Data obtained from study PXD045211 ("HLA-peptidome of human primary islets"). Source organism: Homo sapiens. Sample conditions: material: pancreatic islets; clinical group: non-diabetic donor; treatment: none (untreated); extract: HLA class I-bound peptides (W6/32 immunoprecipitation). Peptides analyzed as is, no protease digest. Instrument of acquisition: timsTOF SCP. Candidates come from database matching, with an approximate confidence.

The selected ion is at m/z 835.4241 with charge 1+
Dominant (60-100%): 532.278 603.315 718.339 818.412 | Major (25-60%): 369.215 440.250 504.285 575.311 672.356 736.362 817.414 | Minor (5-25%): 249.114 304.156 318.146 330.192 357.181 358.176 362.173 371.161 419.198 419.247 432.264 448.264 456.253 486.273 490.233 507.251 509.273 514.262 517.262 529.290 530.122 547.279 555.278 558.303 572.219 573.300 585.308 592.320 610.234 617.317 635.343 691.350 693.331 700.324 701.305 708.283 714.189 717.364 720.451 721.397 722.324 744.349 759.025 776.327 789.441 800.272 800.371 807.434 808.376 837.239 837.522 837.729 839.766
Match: YPTGLADV - almost certain, 99%
PTMs: none
Precursor error: +5.4 ppm
Backbone bonds with an ion: 7 of 7
Residues the ladder does not order: none
Interpreted peaks: 304.156 y3 | 357.181 GLAD internal | 362.173 b3 | 369.215 PTGL internal | 419.198 b4 | 440.250 PTGLA internal | 456.253 y5-H2O | 504.285 a5 | 514.262 b5-H2O | 532.278 b5 | 555.278 PTGLAD internal | 575.311 y6 | 585.308 b6-H2O | 603.315 b6 | 672.356 y7 | 700.324 b7-H2O | 718.339 b7 | 817.414 precursor-H2O | 818.412 precursor-NH3